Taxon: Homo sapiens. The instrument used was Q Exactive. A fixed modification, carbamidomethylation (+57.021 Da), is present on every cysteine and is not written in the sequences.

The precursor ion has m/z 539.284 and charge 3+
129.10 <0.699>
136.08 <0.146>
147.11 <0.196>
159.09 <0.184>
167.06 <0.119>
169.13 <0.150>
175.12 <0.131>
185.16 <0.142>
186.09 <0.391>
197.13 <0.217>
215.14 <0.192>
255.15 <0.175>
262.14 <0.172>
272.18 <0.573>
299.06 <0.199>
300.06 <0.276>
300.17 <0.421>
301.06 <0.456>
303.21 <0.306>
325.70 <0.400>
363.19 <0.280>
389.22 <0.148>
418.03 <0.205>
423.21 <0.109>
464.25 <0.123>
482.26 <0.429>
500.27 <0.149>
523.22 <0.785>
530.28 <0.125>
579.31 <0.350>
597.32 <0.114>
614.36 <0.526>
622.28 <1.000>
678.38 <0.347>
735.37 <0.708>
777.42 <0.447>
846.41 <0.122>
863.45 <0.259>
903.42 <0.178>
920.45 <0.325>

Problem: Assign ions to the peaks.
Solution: 147.11 y(1) +K, 262.14 y(2) +D, 363.19 y(3) +T, 523.22 y(4) +C, 622.28 y(5) +V, 735.37 y(6) +I, 920.45 y(8) +GQ, 500.27 b(4), 597.32 b(5) +P, 129.10 y(1)-18, 423.21 y(7)-18^2, 903.42 y(8)-17, 482.26 b(4)-18, 579.31 b(5)-18, 678.38 b(6)-18, 215.14 a(2), 169.13 int(PV-28), 186.09 int(GQ), 197.13 int(PV)

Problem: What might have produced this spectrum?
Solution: ELKEPVGQIVCTDK, 99%